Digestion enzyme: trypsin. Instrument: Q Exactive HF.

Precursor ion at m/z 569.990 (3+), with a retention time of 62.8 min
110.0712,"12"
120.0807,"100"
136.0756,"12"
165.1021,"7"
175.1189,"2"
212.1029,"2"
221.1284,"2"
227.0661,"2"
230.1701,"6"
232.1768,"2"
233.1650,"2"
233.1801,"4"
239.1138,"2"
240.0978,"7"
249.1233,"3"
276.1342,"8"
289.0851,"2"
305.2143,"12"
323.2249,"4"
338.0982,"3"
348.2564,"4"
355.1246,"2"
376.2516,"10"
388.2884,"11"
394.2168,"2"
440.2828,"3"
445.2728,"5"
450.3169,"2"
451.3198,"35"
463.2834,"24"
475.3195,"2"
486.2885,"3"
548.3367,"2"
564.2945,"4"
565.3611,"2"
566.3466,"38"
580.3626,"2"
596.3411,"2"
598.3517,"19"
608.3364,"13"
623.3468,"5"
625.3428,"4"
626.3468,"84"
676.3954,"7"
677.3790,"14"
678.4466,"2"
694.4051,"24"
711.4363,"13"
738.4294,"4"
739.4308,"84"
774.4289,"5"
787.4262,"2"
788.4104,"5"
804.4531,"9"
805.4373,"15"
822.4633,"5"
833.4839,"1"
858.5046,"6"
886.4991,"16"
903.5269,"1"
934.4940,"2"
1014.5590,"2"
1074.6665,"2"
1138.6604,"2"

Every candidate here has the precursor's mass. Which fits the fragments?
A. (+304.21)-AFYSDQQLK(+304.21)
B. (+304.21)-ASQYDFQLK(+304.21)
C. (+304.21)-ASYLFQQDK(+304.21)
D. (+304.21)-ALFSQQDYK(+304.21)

(+304.21)-ASYLFQQDK(+304.21), candidate C. Matched b and y ions by option: 2 for A, 4 for B, 11 for C and 2 for D.

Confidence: high, 99%
Explained peaks:
imm(F): 120.08
b3: 626.35
b4: 739.43
y2: 566.35
y1: 451.32
y3: 694.41
b2: 463.28
a3: 598.35
b5: 886.50
y4-NH3: 805.44
y3-NH3: 677.38
a4: 711.44
b3-H2O: 608.34
imm(Y): 136.08
intact tag: 305.21
b1: 376.25
y4-H2O: 804.45
int FQ: 276.13
y3-H2O: 676.40
a5: 858.50
y7^2: 623.35
y4: 822.46
b2-H2O: 445.27
a1: 348.26
b6: 1014.56
y2-H2O: 548.34